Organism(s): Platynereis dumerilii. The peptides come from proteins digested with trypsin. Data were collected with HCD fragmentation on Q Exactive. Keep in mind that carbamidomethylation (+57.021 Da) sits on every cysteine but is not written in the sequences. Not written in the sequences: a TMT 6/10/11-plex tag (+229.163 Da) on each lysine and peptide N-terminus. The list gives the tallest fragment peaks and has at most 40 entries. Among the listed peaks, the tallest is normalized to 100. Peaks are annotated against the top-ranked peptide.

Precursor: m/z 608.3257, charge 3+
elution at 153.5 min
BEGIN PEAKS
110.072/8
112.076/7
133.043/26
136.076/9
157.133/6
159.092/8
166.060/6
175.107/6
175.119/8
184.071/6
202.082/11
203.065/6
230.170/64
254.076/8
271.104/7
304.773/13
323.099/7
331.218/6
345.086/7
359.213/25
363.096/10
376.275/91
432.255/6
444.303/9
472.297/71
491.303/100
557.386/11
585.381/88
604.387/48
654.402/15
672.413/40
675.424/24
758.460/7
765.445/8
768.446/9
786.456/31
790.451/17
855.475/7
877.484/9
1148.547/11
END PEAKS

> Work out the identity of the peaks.
y1+ = 376.275; y2+ = 491.303; y3+ = 604.387; y4+ = 675.424; y5+ = 790.451; y6+ = 877.484; b1+ = 359.213; b2+ = 472.297; b3+ = 585.381; b4+ = 672.413; b5+ = 786.456; b8+ = 1148.547; b4-H2O+ = 654.402; b5-H2O+ = 768.446; a1+ = 331.218; a2+ = 444.303; a3+ = 557.386; a5+ = 758.460; int. SN-H2O = 184.071; int. SN = 202.082; int. SD = 203.065; int. CSD-H2O = 345.086; int. CSD = 363.096; Imm-C(cam) = 133.043; tag ion = 230.170

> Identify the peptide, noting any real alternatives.
1. ELISNCSDALDK	99%

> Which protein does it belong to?
Heat shock 90 kDa protein (Q2N193), residues 23 to 34.